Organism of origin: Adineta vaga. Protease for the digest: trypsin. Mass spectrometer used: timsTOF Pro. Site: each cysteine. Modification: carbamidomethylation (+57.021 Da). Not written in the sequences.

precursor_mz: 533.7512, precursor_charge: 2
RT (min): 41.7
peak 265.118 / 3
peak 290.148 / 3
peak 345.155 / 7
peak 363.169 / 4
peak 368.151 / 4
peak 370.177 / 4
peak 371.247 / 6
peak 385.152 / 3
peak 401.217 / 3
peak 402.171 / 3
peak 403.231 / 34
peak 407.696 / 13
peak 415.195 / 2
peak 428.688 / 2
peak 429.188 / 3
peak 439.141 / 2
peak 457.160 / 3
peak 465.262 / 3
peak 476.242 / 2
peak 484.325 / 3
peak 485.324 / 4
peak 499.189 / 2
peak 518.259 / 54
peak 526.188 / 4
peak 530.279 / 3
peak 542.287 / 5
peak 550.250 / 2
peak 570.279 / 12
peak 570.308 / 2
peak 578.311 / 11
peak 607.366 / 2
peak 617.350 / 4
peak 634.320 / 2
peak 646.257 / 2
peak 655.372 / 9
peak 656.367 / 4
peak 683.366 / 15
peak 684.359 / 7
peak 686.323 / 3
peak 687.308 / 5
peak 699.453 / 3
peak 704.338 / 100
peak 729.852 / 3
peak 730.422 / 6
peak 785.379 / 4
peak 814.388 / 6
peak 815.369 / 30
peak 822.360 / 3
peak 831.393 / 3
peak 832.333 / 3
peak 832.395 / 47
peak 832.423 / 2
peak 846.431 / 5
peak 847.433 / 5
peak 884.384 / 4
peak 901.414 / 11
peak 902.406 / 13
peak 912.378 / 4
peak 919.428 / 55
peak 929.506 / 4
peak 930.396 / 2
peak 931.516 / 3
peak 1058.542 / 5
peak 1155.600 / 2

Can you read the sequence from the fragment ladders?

For precursor m/z 533.7512 and charge 2+: neutral mass 1065.488 Da.

Stepping through the y ions from the C-terminus, beginning from water plus a proton (19.018):
y2 290.148: +271.130 = maybe D + R; order not shown
y3 403.231: +113.083 = L/I
y4 518.259: +115.028 = D
y5 704.338: +186.079 = W
y6 832.395: +128.057 = Q
y7 919.428: +87.033 = S
Last y ion to whole peptide (MH+): 147.07 = F

Putting the steps together: FSQWDL{271.130}. This is not a full sequence. Read L as L or I.

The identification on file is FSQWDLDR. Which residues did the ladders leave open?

271.130 Da is DR, whose residues add up to 271.128.
Calculated mass 1065.488 Da; observed 1065.488 Da.

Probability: 99%
Peak annotations: [(290.148, "y2"), (345.155, "b3-H2O"), (363.169, "b3"), (403.231, "y3"), (407.696, "y6-H2O 2+"), (518.259, "y4"), (646.257, "b5-H2O"), (686.323, "y5-H2O"), (687.308, "y5-NH3"), (704.338, "y5"), (814.388, "y6-H2O"), (815.369, "y6-NH3"), (832.395, "y6"), (901.414, "y7-H2O"), (902.406, "y7-NH3"), (919.428, "y7")]